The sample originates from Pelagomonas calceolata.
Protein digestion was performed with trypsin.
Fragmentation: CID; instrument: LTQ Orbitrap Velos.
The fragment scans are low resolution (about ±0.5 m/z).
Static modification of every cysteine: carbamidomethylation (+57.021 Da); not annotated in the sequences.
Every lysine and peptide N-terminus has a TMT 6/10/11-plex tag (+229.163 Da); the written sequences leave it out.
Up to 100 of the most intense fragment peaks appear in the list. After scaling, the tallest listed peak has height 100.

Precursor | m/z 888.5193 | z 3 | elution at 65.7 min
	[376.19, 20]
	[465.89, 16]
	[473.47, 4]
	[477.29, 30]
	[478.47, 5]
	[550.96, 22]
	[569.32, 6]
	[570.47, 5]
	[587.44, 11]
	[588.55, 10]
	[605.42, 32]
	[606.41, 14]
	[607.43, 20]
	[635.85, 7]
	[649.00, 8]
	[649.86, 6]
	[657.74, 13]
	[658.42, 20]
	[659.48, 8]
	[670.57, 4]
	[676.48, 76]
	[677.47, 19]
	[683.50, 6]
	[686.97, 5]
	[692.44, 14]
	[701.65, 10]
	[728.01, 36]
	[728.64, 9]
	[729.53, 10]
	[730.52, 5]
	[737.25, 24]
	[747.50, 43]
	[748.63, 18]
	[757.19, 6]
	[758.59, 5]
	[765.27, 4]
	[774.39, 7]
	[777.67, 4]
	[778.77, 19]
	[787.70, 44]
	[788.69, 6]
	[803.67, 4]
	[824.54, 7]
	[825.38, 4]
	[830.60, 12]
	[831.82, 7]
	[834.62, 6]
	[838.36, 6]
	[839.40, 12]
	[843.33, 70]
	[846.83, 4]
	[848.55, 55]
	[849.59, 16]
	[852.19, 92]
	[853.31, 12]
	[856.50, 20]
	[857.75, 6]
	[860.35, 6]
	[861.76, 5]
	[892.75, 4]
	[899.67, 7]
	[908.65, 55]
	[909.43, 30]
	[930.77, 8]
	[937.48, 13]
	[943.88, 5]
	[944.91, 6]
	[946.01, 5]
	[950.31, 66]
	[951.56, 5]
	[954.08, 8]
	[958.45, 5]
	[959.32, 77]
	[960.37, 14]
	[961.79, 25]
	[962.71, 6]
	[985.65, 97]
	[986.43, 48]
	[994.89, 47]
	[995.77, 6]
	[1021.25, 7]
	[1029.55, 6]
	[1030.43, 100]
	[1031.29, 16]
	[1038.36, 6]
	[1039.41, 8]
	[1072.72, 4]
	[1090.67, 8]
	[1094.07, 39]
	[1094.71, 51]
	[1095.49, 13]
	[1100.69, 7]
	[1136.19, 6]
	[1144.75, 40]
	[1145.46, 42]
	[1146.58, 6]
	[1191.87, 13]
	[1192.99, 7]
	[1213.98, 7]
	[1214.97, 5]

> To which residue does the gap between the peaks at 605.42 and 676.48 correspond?
It works out to 71.06, which fits alanine (A) (residue mass 71.04).

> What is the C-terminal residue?
Lysine, K.

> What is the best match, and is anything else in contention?
KEVDAVITSATELTAAQTK - 99%

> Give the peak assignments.
376.19 [y1], 465.89 [b4++], 477.29 [y2], 478.47 [y2 M+1], 550.96 [b6++], 587.44 [b1 or y3-H2O], 605.42 [y3], 606.41 [y3 M+1], 607.43 [b7++], 676.48 [y4], 677.47 [y4 M+1], 692.44 [b9-H2O++], 701.65 [b9++], 728.01 [b10-H2O++], 729.53 [y5-H2O], 737.25 [b10++], 747.50 [y5], 748.63 [y5 M+1], 787.70 [b11++], 830.60 [y6-H2O], 848.55 [y6], 849.59 [y6 M+1], 852.19 [b12++], 908.65 [b13++], 950.31 [b14-H2O++], 959.32 [b14++], 985.65 [b15-H2O++], 994.89 [b15++], 1030.43 [b16++], 1090.67 [y8], 1094.07 [b17++], 1100.69 [b6], 1144.75 [b18++]